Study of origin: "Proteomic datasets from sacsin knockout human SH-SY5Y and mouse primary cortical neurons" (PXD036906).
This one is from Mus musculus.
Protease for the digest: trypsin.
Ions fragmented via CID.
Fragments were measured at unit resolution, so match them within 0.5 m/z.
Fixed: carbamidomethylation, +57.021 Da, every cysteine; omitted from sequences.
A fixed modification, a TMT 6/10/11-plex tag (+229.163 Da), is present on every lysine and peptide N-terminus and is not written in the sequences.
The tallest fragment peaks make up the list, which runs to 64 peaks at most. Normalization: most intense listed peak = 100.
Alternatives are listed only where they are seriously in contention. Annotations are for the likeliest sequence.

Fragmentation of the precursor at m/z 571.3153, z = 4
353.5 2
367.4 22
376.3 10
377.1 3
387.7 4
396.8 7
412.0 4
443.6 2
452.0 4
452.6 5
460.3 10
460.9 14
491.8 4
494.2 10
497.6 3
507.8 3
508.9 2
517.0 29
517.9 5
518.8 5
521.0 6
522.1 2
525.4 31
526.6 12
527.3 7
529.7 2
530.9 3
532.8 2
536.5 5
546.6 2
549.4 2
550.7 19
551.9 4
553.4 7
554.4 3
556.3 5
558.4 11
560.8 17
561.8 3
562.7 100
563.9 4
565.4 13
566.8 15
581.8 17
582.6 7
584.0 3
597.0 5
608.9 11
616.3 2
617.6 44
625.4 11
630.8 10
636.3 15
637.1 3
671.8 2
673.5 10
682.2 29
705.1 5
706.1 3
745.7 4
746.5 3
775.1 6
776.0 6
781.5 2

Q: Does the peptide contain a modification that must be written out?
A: No reportable modification.

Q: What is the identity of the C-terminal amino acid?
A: Residue: lysine (K).

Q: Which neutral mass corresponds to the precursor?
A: Taking the proton mass 1.00728 off the m/z and then multiplying by 4 gives 2281.232 Da.

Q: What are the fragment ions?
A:
376.3 → y1 +K
367.4 → y2++ +K
617.6 → y6++
494.2 → b2 +TY
460.9 → b6++
525.4 → b7++ +E
560.8 → b8++ +A
625.4 → b9++ +E
682.2 → y7++ or b10++
566.8 → precursor-H2O++++
377.1 → y1 iso1

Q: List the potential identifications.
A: TYPNSQEAENWKK, probability 0.99

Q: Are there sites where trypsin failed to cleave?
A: 1, located after K12.

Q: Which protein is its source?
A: Microtubule-actin cross-linking factor 1, isoforms 1/2/3/4 (Macf1, Q9QXZ0), residues 4499 to 4511.

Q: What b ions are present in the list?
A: b2, b6, b7, b8 and b9.

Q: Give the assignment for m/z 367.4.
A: m/z 367.4 is labelled y2++, which refers to the last 2 residues (KK), charge 2+.